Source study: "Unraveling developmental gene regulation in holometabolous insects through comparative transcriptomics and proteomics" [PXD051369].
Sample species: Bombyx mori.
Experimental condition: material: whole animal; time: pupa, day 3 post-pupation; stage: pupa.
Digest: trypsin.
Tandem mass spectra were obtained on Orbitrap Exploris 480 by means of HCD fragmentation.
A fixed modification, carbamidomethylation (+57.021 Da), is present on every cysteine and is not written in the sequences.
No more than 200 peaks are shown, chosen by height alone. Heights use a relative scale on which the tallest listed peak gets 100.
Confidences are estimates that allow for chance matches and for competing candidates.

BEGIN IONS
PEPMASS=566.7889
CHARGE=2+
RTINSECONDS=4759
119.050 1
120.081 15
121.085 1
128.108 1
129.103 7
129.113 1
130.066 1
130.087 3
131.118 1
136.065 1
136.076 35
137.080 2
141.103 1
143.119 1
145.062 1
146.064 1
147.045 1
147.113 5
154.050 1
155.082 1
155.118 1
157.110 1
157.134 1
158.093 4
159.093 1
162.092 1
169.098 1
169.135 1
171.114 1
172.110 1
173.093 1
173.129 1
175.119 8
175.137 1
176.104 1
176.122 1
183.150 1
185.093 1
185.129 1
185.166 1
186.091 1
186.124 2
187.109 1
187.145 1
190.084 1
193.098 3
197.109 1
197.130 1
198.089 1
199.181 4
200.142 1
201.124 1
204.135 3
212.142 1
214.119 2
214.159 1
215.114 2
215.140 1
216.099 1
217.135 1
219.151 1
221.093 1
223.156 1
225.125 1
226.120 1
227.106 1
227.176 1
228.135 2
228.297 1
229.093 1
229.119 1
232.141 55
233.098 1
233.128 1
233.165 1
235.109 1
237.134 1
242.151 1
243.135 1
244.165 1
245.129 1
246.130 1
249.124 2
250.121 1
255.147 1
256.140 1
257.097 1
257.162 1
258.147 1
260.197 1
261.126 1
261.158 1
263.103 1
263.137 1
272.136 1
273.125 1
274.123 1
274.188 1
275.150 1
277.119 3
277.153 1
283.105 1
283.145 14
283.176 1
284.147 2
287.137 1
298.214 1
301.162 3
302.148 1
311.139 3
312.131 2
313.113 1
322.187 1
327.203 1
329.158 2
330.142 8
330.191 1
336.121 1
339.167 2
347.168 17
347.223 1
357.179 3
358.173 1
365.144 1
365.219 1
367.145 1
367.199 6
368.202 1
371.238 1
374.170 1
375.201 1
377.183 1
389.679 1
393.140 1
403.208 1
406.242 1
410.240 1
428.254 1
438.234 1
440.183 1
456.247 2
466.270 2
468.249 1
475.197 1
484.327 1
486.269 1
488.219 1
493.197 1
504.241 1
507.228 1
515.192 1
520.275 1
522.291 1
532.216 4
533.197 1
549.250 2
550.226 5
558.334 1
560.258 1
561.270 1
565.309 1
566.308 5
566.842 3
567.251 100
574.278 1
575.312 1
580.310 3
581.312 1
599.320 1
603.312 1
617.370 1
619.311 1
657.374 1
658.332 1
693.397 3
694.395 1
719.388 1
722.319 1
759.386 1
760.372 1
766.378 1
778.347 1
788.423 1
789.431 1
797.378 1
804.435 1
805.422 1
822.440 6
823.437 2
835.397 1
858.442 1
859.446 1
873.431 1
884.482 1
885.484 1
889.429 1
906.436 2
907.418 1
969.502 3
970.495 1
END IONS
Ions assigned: y1 +K 147.113; y2 +G 204.135; y3 +Y 367.199; y4 +V 466.270; y5 +N 580.310; y6 +I 693.397; y7 +E 822.440; y8 +F 969.502; b2 +YF 311.139; b3 +E 440.183; b6 +INV 766.378; y1-H2O 129.103; y1-NH3 130.087; y2-H2O 186.124; y2-NH3 187.109; y4-NH3 2+ 225.125; y7-H2O 804.435; y7-NH3 2+ 403.208; a2 283.145; internal INV 327.203; internal EIN-H2O 339.167; internal EIN 357.179; internal NVY 377.183; internal EINV 456.247; F immonium 120.081; Y immonium 136.076; F immonium 13C 121.085; Y immonium 13C 137.080; a2 13C 284.147; y3 13C 368.202; y5 13C 581.312; y6 13C 694.395; y7 13C 823.437
Rank 1: YFEINVYGK
Conf.: confident
Elemental formula: C55H77N11O15
Monoisotopic mass: 1131.5601 Da
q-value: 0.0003
Precursor neutral mass: 1131.563 Da
Order not fixed by the main ion series: none